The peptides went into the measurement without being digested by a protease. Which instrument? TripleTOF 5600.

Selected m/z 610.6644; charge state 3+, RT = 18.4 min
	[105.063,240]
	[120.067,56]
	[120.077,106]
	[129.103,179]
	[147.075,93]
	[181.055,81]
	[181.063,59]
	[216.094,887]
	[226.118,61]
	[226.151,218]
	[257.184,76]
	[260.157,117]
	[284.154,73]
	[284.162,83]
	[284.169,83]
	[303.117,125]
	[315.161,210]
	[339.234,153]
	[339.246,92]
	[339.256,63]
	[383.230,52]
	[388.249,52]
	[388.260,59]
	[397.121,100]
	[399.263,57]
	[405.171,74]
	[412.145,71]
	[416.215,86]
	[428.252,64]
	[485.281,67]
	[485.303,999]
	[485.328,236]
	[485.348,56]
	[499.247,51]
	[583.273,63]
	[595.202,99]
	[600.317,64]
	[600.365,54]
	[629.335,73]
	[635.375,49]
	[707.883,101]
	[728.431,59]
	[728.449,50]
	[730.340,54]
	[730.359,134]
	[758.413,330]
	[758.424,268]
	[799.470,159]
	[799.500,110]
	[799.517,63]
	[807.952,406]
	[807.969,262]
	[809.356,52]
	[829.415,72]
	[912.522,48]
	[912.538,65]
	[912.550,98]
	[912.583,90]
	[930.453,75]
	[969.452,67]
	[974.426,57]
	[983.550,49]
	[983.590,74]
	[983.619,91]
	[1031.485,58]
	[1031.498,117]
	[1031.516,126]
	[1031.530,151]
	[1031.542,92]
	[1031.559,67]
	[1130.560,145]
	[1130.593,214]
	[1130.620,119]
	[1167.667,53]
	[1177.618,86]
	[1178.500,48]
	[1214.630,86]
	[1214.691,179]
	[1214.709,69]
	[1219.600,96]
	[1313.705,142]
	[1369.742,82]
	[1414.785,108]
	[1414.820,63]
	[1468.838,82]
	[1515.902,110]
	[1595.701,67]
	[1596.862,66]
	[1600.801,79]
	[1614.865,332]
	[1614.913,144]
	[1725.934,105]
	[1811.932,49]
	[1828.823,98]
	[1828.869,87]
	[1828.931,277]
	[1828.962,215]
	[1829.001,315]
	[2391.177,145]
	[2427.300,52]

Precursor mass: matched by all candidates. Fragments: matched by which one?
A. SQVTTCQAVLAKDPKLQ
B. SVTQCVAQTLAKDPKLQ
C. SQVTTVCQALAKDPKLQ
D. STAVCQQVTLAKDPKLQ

Best fit: C
How many b and y ions does each candidate match? 18 for A, 12 for B, 20 for C and 9 for D.

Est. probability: 99%
What each peak is: y1 = 147.075, b2 = 216.094, y2 = 260.157, b3 = 315.161, int(PKL) = 339.234, y3 = 388.260, int(TTVC) = 405.171, b4 = 416.215, int(LAKD) = 428.252, y4 = 485.303, b5-H2O = 499.247, y5 = 600.317, y13^2 = 707.883, y6 = 728.431, y14^2 = 758.413, y7 = 799.470, y15^2 = 807.952, b8-H2O = 829.415, y8 = 912.550, y9 = 983.590, b10 = 1031.516, y11 = 1214.630, y12 = 1313.705, y13 = 1414.785, y15-H2O = 1596.862, y15 = 1614.865, y16-NH3 = 1725.934